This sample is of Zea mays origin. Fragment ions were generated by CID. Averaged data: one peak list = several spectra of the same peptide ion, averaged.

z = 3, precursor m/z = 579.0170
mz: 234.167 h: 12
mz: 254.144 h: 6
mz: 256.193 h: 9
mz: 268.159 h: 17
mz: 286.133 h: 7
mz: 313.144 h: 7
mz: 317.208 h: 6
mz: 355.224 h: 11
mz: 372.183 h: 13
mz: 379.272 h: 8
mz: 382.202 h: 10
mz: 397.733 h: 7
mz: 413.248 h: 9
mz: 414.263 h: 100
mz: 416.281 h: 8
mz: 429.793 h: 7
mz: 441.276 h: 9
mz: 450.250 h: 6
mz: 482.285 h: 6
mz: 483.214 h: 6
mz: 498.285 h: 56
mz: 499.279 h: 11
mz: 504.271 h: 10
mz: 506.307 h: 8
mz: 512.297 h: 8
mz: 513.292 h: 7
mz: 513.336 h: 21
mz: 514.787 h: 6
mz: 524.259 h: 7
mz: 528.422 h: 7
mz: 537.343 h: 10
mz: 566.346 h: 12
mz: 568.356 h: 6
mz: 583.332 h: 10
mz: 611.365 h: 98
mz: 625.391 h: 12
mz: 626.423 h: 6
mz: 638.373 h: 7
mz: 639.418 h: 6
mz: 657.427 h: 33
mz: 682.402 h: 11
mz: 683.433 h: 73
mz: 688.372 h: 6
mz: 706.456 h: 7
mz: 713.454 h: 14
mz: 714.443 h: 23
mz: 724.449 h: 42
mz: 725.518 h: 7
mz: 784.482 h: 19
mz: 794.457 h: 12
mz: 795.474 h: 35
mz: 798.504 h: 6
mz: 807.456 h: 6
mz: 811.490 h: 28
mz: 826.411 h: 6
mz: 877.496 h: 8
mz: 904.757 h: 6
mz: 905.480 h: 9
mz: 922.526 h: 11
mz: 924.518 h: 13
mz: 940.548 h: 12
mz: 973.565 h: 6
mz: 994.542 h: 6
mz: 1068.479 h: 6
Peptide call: K[+42.0106]IVDILAEQGIVPGIK [uncertain, 55%]; else [+42.0106]-KIVDILAEQGIVPGIK [uncertain, 45%]
The site of the modification is ambiguous.
Ions assigned, taking the likeliest candidate: 254.14 [int VPG]; 256.19 [a2]; 268.16 [int PGI]; 317.21 [y3]; 397.73 [y8-NH3 2+]; 414.26 [y4]; 498.29 [b4]; 499.28 [b4 13C]; 506.31 [y10 2+]; 513.34 [y5]; 611.37 [b5]; 626.42 [y6]; 683.43 [y7]; 706.46 [b6-H2O]; 724.45 [b6]; 794.46 [y8-NH3]; 795.47 [b7]; 811.49 [y8]; 922.53 [y9-H2O]; 924.52 [b8]; 940.55 [y9]; 994.54 [y10-NH3]